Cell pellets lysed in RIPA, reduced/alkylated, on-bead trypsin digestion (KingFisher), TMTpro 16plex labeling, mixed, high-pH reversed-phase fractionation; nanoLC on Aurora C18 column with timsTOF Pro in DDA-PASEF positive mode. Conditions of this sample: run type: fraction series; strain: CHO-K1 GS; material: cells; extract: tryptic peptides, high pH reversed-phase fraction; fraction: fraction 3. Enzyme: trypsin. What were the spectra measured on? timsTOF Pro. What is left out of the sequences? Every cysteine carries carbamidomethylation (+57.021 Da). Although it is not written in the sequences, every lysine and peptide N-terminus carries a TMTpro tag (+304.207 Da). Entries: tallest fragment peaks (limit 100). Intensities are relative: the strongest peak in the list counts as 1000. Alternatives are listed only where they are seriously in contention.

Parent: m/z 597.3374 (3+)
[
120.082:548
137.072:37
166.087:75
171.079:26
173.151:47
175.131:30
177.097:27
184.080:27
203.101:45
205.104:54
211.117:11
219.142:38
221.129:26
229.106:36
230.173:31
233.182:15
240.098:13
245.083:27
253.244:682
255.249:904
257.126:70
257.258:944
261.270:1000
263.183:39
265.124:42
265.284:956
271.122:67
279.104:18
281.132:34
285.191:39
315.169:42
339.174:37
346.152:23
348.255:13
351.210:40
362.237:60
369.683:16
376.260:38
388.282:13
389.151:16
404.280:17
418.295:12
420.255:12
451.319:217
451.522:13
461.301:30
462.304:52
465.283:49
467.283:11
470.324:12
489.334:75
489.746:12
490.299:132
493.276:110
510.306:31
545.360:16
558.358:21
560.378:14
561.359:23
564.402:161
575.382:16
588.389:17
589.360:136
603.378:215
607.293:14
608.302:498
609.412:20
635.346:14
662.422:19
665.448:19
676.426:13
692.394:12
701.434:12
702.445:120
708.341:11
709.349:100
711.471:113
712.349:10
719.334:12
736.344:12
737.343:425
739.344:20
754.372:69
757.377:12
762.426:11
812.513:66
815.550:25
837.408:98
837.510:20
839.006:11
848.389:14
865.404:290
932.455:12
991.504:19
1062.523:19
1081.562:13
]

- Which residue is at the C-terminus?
  Lysine, symbol K.

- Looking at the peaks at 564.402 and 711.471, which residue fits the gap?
  The gap amounts to 147.069; the matching residue is phenylalanine (F) at residue mass 147.068.

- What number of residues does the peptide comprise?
  Residue count: 10.

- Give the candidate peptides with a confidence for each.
  GMDEQLTFLK
Est. probability: 99%
Alternative assignments: -

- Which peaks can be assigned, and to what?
  y1 451.319 | y2 564.402 | y3 711.471 | y4 812.513 | b1 362.237 | b2 493.276 | b3 608.302 | b4 737.343 | b5 865.404 | b4-H2O 719.334 | a2 465.283 | a4 709.349 | a5 837.408 | immonium F 120.082